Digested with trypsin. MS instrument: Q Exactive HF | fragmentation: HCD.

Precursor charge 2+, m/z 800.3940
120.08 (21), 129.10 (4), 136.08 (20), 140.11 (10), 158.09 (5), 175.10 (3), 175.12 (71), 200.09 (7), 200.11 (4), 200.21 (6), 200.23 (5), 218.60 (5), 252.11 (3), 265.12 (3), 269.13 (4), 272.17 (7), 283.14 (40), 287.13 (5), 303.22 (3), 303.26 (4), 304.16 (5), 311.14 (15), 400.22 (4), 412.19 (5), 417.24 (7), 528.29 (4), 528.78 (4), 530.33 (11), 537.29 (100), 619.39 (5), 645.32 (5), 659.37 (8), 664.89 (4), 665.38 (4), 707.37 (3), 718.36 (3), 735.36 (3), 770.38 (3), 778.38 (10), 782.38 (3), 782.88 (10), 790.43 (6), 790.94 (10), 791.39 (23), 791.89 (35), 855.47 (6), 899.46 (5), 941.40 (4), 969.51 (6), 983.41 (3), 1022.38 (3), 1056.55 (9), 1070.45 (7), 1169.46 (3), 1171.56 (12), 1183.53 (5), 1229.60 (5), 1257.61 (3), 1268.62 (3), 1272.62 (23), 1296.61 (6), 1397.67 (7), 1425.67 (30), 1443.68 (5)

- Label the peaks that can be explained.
  y1+	175.12
y2+	304.16
y3+	417.24
y4+	530.33
y5+	659.37
y9++	537.29
y11++	645.32
b2+	311.14
b3+	412.19
b8+	941.40
b9+	1070.45
b10+	1183.53
b11+	1296.61
b12+	1425.67
y1-NH3+	158.09
y2-NH3+	287.13
y3-NH3+	400.22
y7-NH3+	855.47
y8-NH3+	969.51
y9-NH3+	1056.55
y9-H2O++	528.29
y9-NH3++	528.78
y10-NH3+	1171.56
y11-NH3+	1272.62
a2+	283.14
a11+	1268.62
a12+	1397.67
p-H2O++	791.39
p-NH3++	791.89
int YT	265.12
immonium F	120.08
immonium Y	136.08

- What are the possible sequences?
  FYTDSNGREILER - very strong, 99%

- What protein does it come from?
  Lysosomal alpha-mannosidase (MAN2B1, O00754), residues 743 to 755.